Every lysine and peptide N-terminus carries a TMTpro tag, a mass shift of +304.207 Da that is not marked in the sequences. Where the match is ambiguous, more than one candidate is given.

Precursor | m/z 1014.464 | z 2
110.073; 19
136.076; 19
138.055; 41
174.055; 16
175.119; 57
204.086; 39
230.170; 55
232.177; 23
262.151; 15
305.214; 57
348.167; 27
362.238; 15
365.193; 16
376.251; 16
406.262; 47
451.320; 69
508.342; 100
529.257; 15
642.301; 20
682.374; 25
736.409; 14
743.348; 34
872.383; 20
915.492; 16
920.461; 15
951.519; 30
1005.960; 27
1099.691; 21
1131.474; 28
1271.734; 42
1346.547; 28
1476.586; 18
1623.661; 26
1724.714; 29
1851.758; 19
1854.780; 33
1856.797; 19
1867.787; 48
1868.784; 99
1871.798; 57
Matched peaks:
175.119 → y1 +R
365.193 → y2 +W(+3.99)
642.301 → y4 +NY
743.348 → y5 +T
872.383 → y6 +E
1346.547 → y10
406.262 → b1 +T
682.374 → b3 +FE
348.167 → y2-NH3
136.076 → Imm-Y
305.214 → cleaved tag
Best candidate: TFESEEEETNYW(+3.99)R
Match probability: 90%
Next best: n/a
Modifications: oxidation to kynurenine on W12
Intensity explained: 27%
Backbone bonds with an ion: 7 of 12
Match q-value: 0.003
Protein: Nuclear distribution protein nudE homolog 1 (Nde1, Q9CZA6)
Observed mass: 2026.913 Da
Order taken from the database: F2-E3, S4-E7, N10-Y11

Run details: Taxon: Mus musculus. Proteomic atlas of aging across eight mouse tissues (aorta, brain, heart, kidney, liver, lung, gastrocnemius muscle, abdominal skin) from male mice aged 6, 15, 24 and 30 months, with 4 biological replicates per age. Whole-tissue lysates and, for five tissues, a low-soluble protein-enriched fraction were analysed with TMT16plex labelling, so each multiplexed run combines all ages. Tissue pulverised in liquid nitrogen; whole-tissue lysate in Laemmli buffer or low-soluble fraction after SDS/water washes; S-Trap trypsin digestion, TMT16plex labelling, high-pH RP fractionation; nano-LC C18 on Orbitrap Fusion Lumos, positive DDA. Conditions of this sample: strain: C57BL/6J; genotype: wild type; mixed in run: ages 6, 15, 24 and 30 months. Enzyme: trypsin. Spectra were acquired on Orbitrap Fusion Lumos.